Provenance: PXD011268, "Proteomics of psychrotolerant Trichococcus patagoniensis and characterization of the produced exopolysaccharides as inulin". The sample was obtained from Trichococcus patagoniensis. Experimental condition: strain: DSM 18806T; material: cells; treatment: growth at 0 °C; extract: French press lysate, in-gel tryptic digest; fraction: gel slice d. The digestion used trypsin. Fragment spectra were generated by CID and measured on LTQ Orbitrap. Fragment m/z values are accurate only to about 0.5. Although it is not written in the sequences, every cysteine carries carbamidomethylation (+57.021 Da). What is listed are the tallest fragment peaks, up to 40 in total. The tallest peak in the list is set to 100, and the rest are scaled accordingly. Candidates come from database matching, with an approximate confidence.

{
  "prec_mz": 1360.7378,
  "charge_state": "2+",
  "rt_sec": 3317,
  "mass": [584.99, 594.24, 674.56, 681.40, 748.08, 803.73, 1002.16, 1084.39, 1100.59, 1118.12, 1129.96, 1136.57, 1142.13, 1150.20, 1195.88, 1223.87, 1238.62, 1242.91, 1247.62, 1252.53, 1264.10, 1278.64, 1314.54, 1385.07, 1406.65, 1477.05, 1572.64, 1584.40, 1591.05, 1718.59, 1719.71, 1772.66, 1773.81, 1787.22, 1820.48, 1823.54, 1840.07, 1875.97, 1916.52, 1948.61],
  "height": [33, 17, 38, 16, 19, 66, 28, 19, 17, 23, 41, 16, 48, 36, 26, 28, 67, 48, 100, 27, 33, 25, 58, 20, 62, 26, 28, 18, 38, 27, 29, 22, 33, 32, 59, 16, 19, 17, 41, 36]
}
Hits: {"LLPIGYFGSSTGAAAALQSAAVLGDEIK": "highly likely"}
PTMs: none; Monoisotopic mass: 2719.4432 Da; Mass error: +6.5 ppm; Matched intensity: 30%; Species: Trichococcus patagoniensis; Neutral mass: 2719.461 Da; Residues the ladder does not order: P3-F7, G8-S9, S10-T11, G12-A15, A16-Q18, S19-K28
Interpreted peaks: {"y10": 1002.16, "y13": 1314.54, "y19": 1772.66, "y21": 1916.52, "y26++": 1247.62, "b11": 1136.57, "b15": 1406.65, "b18": 1718.59, "b17-H2O": 1572.64, "b18 iso1": 1719.71}